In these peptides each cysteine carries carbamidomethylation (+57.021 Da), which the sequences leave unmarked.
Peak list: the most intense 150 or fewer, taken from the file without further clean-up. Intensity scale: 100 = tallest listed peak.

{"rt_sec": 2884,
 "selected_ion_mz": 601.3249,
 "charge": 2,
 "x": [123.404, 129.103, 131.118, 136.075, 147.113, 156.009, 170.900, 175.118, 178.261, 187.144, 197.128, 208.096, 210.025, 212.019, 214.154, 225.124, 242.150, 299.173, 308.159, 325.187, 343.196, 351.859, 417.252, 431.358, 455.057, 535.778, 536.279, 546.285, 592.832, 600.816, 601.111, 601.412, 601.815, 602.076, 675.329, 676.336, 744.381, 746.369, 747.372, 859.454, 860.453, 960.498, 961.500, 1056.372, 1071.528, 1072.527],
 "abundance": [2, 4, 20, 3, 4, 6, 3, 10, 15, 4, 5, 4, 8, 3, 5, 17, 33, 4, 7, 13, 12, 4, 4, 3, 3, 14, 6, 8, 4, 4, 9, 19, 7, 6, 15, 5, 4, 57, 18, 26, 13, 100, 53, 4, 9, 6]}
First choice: LQTIAEEIER (99%)
Modifications: none | Elemental formula: C51H88N14O19 | Share of listed intensity explained: 73% | Backbone bonds with an ion: 7 of 9 | From protein: 17-beta-hydroxysteroid dehydrogenase type 3 (Hsd17b3, P70385) | Position in protein: 81-90 | Residues whose order the peaks leave open: L1-Q2, I8-E9
Fragment ions:
- 960.498: y_8
- 746.369: y_6
- 961.500: y_8 iso1
- 242.150: b_2
- 859.454: y_7
- 747.372: y_6 iso1
- 225.124: b_2-NH3
- 675.329: y_5
- 535.778: y_9-H2O 2+
- 325.187: b_3-H2O
- 860.453: y_7 iso1
- 343.196: b_3
- 175.118: y_1
- 1071.528: y_9-NH3
- 546.285: y_4
- 1072.527: y_9-NH3 iso1
- 536.279: y_9-H2O 2+ iso1
- 676.336: y_5 iso1
- 214.154: a_2
- 417.252: y_3

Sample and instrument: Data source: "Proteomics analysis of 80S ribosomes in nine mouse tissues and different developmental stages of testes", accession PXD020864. The biological source of the sample is Mus musculus. Sample conditions: material: testis; time: adult; extract: 80S ribosome (monosome) proteins. Protease: trypsin. Instrument: Orbitrap Fusion Lumos (fragmentation by HCD).